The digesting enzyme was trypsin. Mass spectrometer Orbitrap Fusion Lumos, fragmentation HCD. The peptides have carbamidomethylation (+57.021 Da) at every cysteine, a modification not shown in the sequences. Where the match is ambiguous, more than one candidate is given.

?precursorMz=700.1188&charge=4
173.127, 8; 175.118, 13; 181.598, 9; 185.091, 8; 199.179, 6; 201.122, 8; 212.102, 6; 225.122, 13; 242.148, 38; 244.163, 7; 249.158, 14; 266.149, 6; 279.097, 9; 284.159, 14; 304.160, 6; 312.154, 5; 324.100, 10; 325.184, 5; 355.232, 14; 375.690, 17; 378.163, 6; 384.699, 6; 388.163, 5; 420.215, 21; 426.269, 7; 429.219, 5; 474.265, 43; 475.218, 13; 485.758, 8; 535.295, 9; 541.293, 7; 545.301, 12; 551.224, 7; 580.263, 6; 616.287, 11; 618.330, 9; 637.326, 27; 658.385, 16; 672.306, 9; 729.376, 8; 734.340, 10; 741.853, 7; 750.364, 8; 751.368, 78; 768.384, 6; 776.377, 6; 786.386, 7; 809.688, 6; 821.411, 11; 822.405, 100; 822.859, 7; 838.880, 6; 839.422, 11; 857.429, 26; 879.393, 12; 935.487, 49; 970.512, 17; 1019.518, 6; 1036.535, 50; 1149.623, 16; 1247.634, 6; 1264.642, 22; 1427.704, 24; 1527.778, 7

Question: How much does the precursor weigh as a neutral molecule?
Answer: Result 2796.446 Da; calc: (m/z − 1.00728) × 4.

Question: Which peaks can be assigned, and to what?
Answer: y1 +R (175.12), y2 +E (304.16), y4 +GL (474.27), y5 +Y (637.33), y6 +N (751.37), y7 +A (822.41), y8 +L (935.49), y9 +T (1036.54), y10 +L (1149.62), y11 +D (1264.64), y12 +Y (1427.70), b2 +LQ (242.15), b3 +L (355.23), b4 +A (426.27), b5 +D (541.29), b8 +GST (786.39), b9 +A (857.43), b10 +L (970.51), y6-NH3 (734.34), y9-NH3 (1019.52), b2-NH3 (225.12), b8-H2O (768.38), b9-H2O (839.42), internal-VT-CO (173.13), internal-VT (201.12), internal-YD (279.10), internal-VYD (378.16)

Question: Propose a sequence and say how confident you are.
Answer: LQLADGSTALVTTVYDLTLANYGLER (firm, 99%)